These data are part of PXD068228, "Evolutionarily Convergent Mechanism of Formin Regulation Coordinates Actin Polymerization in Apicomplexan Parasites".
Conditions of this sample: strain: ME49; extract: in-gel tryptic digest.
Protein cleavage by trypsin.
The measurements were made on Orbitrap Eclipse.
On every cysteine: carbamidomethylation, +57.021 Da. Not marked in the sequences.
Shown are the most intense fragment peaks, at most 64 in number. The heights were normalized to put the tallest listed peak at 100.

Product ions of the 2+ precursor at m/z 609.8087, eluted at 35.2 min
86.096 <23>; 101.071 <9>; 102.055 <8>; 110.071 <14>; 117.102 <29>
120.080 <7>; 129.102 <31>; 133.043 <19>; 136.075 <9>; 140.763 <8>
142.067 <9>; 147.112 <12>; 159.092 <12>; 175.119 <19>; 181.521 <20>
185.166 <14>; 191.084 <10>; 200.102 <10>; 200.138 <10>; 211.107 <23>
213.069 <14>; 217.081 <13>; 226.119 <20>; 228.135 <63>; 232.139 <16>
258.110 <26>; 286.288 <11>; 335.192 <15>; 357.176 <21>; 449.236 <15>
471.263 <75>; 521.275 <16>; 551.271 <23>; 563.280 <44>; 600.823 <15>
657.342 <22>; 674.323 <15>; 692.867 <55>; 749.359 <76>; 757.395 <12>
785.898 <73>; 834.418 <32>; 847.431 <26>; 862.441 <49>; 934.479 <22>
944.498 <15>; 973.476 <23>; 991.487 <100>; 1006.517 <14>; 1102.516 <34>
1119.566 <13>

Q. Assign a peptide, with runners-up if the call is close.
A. VQELWNNSTK
Certainty: firm, 99%

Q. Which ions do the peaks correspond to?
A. imm L/I 86.096 | imm Q 101.071 | imm E 102.055 | y1-H2O 129.102 | y1 147.112 | imm W 159.092 | a2 200.138 | b2-NH3 211.107 | b2 228.135 | internal QE 258.110 | y3 335.192 | b3 357.176 | y4 449.236 | y9-H2O 2+ 551.271 | y5 563.280 | y6 749.359 | y7 862.441 | y8-H2O 973.476 | y8 991.487 | y9-NH3 1102.516

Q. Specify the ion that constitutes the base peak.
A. The signal at m/z 991.487 corresponds to y8, namely the last 8 residues (ELWNNSTK), charge 1+.

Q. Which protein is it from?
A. Uncharacterized protein (TGME49_292950, A0A125YMU5), residues 1089 to 1098.

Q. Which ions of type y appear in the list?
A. y1, y3, y4, y5, y6, y7 and y8.